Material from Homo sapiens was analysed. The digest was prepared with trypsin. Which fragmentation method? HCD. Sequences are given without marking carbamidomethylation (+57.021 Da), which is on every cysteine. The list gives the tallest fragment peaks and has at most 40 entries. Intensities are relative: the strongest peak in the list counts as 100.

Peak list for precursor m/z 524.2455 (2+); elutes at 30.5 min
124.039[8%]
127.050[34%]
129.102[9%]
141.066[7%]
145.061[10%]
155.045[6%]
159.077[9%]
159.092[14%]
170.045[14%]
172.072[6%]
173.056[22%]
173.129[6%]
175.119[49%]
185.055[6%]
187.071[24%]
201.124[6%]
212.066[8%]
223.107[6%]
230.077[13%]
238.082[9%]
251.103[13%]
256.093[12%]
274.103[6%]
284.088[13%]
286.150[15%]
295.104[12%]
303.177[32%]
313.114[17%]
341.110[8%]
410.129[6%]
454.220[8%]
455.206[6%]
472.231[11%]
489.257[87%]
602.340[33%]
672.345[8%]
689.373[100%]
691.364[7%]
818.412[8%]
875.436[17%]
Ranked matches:
* GN[Deamidated]GESLWQR (prob. 99%)
PTMs: deamidation on N2; Formula: C44H66N14O16; Bond coverage: 7 of 8; Taxon: Homo sapiens; Observed mass: 1046.476 Da; Stretches of unproven order: G1-N2
Annotated peaks:
124.039[8%] [none]
127.050[34%] [none]
129.102[9%] [none]
141.066[7%] [none]
145.061[10%] [a2]
155.045[6%] [b2-H2O]
159.077[9%] [GE-CO internal]
159.092[14%] [Imm-W]
170.045[14%] [none]
172.072[6%] [none]
173.056[22%] [b2]
173.129[6%] [SL-CO internal]
175.119[49%] [y1]
185.055[6%] [none]
187.071[24%] [GE internal]
201.124[6%] [SL internal]
212.066[8%] [b3-H2O]
223.107[6%] [none]
230.077[13%] [b3]
238.082[9%] [none]
251.103[13%] [none]
256.093[12%] [GES-H2O internal]
274.103[6%] [GES internal]
284.088[13%] [none]
286.150[15%] [y2-NH3]
295.104[12%] [none]
303.177[32%] [y2]
313.114[17%] [none]
341.110[8%] [b4-H2O]
410.129[6%] [none]
454.220[8%] [none]
455.206[6%] [none]
472.231[11%] [y3-NH3]
489.257[87%] [y3]
602.340[33%] [y4]
672.345[8%] [y5-NH3]
689.373[100%] [y5]
691.364[7%] [none]
818.412[8%] [y6]
875.436[17%] [y7]